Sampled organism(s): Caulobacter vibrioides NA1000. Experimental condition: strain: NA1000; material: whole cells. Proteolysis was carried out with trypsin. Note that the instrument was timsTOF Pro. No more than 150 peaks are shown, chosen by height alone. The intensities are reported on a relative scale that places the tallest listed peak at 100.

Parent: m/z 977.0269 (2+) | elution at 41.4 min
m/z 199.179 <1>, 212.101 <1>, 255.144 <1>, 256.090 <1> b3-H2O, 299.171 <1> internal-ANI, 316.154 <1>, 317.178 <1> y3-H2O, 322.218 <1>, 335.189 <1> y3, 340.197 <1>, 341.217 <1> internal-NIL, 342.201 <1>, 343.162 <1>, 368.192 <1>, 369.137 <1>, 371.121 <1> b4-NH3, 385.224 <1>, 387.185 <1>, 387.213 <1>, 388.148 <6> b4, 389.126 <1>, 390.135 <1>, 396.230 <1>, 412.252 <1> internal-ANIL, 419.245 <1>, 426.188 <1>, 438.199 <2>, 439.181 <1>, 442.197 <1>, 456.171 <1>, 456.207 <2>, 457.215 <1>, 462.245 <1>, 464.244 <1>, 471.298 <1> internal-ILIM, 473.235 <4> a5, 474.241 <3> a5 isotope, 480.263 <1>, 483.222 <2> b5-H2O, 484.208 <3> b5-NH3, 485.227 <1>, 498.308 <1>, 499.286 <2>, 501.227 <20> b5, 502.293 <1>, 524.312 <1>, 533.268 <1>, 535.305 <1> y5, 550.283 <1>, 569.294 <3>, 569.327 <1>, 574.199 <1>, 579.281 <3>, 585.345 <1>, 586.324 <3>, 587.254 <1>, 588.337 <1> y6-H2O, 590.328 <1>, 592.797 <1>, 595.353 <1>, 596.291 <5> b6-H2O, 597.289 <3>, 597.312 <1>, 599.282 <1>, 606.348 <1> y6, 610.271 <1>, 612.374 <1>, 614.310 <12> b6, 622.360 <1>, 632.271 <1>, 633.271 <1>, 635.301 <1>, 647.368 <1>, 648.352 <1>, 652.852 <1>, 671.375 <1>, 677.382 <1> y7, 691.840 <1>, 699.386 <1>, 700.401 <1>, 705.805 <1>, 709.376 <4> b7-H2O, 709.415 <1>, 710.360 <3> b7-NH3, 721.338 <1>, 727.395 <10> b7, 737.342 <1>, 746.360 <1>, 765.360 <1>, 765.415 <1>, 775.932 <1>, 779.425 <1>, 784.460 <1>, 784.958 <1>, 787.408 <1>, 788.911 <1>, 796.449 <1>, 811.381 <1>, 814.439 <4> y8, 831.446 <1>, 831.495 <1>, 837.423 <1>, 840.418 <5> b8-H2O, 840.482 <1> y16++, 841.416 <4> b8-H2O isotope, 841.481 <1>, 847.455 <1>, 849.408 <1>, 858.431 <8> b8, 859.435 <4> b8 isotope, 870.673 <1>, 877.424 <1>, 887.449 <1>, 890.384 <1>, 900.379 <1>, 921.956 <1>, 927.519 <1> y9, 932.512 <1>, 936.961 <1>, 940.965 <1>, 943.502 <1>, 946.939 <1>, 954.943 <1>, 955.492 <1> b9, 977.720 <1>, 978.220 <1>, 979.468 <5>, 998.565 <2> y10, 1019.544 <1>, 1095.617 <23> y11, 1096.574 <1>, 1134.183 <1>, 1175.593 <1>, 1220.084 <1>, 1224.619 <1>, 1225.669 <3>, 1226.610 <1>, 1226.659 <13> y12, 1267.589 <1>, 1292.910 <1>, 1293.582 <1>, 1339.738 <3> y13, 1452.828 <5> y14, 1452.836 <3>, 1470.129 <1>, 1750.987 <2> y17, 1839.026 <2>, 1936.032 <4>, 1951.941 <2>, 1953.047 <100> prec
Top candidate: DSANILIMPAIHAASISTK (0.99)
Mass error: -0.4 ppm | Matched intensity: 72% | Protein match: NADP-dependent malic enzyme (CCNA_03663, A0A0H3CFK2) | Residues: 696-714 | Neutral mass: 1952.039 Da | Specificity: one end was not made by the enzyme | Stretches of unproven order: D1-S2, S15-I16, S17-K19